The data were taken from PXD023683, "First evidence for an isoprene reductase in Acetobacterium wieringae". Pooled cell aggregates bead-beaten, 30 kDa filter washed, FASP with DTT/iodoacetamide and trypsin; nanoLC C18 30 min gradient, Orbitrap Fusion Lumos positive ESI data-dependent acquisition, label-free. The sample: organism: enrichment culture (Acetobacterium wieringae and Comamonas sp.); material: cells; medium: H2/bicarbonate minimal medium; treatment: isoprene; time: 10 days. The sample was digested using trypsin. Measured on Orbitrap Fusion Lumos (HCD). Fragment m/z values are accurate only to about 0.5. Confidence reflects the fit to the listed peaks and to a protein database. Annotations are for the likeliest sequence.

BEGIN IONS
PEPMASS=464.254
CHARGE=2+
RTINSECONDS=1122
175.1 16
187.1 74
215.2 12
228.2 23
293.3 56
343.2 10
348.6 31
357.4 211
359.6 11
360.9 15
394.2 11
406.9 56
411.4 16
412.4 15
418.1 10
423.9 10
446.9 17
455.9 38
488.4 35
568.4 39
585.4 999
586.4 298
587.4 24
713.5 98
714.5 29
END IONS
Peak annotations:
- 175.1: y1+
- 187.1: a2+
- 215.2: b2+
- 293.3: y5++
- 357.4: y6++
- 406.9: y7++
- 488.4: y4+
- 568.4: y5-NH3+
- 585.4: y5+
- 586.4: y5+ isotope
- 713.5: y6+
- 714.5: y6+ isotope
Possible sequences:
1. DVKPANQR (confidence 0.85)
2. ERGLEPAR (confidence 0.10)
Modifications: none
Elemental formula: C38H66N14O13